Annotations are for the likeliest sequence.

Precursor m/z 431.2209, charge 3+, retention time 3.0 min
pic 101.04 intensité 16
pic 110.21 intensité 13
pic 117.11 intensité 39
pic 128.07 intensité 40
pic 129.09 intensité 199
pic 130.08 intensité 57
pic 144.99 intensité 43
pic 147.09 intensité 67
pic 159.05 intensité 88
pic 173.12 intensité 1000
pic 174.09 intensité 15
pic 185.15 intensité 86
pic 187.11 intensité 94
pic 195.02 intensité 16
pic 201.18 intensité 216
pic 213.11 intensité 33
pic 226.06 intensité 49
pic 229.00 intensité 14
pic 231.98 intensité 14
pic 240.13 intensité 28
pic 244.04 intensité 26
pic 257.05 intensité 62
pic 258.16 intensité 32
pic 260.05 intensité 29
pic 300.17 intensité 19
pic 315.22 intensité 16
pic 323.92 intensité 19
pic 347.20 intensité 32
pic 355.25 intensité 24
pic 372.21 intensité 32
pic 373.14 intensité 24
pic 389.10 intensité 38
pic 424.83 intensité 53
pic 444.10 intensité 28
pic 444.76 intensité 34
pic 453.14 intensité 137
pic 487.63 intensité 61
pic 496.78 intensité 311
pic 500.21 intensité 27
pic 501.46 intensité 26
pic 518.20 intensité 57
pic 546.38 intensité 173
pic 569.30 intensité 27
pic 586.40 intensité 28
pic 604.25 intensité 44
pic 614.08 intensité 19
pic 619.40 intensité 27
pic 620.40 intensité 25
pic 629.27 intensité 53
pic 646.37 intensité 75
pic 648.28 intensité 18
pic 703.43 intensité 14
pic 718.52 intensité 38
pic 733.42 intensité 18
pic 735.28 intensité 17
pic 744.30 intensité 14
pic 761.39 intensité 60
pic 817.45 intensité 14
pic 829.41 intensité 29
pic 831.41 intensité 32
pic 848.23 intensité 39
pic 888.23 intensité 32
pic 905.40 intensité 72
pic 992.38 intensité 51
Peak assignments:
y1 +K: 147.09
y3 +NQ: 389.10
y4 +E: 518.20
y6 +DK: 761.39
y7++ +S: 424.83
y8 +G: 905.40
y8++: 453.14
y9 +S: 992.38
y9++: 496.78
y10++ +V: 546.38
b2 +SL: 201.18
b3 +V: 300.17
y1-H2O: 129.09
y5-NH3: 629.27
b4-H2O++: 185.15
a2: 173.12
Peptide matches:
1) SLVSGSDKENQK (99%)
PTMs: none
Molecular formula: C52H90N16O22
Cleavages seen: 8 of 11
Stretches of unproven order: S1-L2, D7-K8, N10-Q11

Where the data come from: Peptides were generated by digestion with trypsin. Note that the instrument was Orbitrap Fusion Lumos. Expect fragment mass errors of up to 0.5 m/z.